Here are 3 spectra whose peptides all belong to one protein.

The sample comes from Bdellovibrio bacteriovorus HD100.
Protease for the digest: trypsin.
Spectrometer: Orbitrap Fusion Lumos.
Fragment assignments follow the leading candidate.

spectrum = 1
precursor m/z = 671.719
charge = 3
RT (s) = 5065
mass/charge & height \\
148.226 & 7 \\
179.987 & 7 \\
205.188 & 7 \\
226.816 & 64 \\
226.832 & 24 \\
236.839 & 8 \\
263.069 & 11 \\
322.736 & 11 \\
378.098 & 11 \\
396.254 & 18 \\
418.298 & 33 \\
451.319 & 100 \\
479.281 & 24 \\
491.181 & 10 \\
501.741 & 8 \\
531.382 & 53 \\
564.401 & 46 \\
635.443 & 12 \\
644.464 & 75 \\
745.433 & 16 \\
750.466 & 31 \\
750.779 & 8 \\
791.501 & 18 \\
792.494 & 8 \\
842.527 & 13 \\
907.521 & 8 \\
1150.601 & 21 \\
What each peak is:
ion	m/z
y1+ +K[TMTpro]	451.319
y2+ +L	564.401
y3+ +A	635.443
y4+ +D	750.466
b1+ +[TMTpro]-I	418.298
b2+ +L	531.382
b3+ +L	644.464
b4+ +M[Oxidation]	791.501
b7+ +DDE	1150.601
b5-CH4SO+	842.527
internal-M[Oxidation]D	263.069
internal-M[Oxidation]DD	378.098
internal-LM[Oxidation]DD	491.181
Best candidate: [TMTpro]-ILLM[Oxidation]DDEIDALK[TMTpro]
Certainty: 99%

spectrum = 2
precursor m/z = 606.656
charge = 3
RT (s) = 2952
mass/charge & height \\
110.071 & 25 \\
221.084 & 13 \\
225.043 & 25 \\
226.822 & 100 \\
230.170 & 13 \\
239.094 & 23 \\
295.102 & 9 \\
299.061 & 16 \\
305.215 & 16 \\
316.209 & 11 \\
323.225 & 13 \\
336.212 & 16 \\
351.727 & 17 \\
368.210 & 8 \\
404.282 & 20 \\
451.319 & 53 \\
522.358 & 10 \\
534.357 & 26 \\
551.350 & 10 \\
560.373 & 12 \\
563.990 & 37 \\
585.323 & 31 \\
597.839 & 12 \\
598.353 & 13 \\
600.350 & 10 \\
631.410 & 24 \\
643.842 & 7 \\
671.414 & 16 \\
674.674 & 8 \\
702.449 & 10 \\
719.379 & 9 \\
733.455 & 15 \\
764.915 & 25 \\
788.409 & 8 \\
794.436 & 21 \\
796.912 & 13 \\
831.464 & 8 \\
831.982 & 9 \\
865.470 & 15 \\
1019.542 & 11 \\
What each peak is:
ion	m/z
y1+ +K[TMTpro]	451.319
y2+ +M[Oxidation]	598.353
y3++ +H	368.210
b1+ +[TMTpro]-V	404.282
b2+ +F	551.350
b4+ +QD	794.436
b5+ +A	865.470
y2-CH4SO+	534.357
y3-CH4SO+	671.414
y3-CH4SO++	336.212
b7-CH4SO+	1019.542
precursor-CH4SO+++	585.323
imm(H)	110.071
cleaved tag	305.215
Best candidate: [TMTpro]-VFQDAM[Oxidation]AHM[Oxidation]K[TMTpro]
Certainty: 99%
Another precursor seems to contribute: [TMTpro]-AAIAAAQANPNAK[TMTpro] [z=3] - y2+ 522.358, b3+ 560.373, b4+ 631.410, b5+ 702.449, y4+ 733.455

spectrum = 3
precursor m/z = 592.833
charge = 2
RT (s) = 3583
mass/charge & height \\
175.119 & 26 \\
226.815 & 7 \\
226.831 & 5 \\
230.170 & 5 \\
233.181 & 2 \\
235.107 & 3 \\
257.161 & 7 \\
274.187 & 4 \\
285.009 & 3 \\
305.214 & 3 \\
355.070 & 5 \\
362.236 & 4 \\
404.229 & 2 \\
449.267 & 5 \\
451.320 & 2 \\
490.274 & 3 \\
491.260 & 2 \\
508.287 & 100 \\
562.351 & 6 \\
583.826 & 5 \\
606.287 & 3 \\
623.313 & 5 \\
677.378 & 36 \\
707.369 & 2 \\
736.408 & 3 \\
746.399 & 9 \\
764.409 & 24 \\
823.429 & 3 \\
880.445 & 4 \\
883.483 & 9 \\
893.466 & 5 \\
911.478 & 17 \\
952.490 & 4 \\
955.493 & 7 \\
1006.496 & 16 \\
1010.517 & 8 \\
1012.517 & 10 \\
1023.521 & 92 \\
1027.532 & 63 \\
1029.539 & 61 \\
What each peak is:
ion	m/z
y1+ +R	175.119
y2+ +V	274.187
y4+ +SF	508.287
y5+ +D	623.313
y7+ +SL	823.429
b1+ +[TMTpro]-G	362.236
b2+ +S	449.267
b3+ +L	562.351
b4+ +D	677.378
b5+ +S	764.409
b6+ +F	911.478
y2-NH3+	257.161
y3-NH3+	404.229
y4-H2O+	490.274
y4-NH3+	491.260
y5-NH3+	606.287
b5-H2O+	746.399
b6-H2O+	893.466
a6+	883.483
precursor-H2O++	583.826
internal-SF	235.107
cleaved tag	305.214
Best candidate: [TMTpro]-GSLDSFVR
Certainty: 99%

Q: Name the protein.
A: Phosphate-specific transport system accessory protein PhoU (phoU, Q6MP49).

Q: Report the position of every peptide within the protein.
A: GSLDSFVR (136-143), ILLMDDEIDALK (152-163), VFQDAMAHMK (166-175).

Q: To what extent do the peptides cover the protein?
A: Coverage 13% (30/224 residues).